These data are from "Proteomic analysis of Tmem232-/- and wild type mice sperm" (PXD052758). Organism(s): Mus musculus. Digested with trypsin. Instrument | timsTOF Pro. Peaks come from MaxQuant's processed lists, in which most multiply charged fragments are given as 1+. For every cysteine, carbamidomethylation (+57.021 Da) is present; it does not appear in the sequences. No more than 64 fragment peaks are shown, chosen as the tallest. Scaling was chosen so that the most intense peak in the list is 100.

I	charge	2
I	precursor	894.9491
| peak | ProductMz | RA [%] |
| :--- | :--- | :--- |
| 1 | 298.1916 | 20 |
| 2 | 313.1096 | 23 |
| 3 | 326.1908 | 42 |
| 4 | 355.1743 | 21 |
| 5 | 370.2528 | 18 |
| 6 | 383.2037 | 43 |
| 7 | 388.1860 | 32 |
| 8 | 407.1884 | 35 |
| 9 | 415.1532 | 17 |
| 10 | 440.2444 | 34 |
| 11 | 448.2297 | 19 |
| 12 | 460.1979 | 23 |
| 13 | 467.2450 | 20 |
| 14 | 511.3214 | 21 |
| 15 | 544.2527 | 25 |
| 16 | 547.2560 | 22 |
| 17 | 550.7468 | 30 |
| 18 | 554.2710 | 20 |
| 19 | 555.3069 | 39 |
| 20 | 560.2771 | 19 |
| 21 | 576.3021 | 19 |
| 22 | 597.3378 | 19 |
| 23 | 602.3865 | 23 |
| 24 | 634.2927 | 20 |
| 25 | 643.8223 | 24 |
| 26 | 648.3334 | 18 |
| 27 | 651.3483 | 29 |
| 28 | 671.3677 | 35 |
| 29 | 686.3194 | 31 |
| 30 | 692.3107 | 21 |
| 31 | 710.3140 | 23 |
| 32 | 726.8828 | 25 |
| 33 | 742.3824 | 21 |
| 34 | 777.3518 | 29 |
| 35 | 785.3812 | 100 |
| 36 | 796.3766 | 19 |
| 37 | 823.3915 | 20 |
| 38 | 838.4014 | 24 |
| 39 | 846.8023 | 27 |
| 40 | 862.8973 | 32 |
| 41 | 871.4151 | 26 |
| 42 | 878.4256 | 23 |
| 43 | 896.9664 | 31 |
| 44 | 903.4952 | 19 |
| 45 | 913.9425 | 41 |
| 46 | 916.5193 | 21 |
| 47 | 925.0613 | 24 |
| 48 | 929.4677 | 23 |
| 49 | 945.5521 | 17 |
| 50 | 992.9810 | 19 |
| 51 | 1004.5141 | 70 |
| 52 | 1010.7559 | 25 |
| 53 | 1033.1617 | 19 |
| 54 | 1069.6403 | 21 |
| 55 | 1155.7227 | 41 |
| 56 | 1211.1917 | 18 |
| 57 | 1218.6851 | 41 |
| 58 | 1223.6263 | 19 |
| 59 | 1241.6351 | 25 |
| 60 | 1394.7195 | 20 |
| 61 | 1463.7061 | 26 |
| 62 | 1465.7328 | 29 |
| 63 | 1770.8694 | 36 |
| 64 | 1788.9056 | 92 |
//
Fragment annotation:
785.3812	b7+
1004.5141	y8+
383.2037	b3+
326.1908	b2+
407.1884	y3+
686.3194	b6+
1463.7061	y13+
298.1916	a2+
648.3334	y5+
Proposed peptide: [+26.0157]-LWGTSDVVQEIQEMK, probability 35%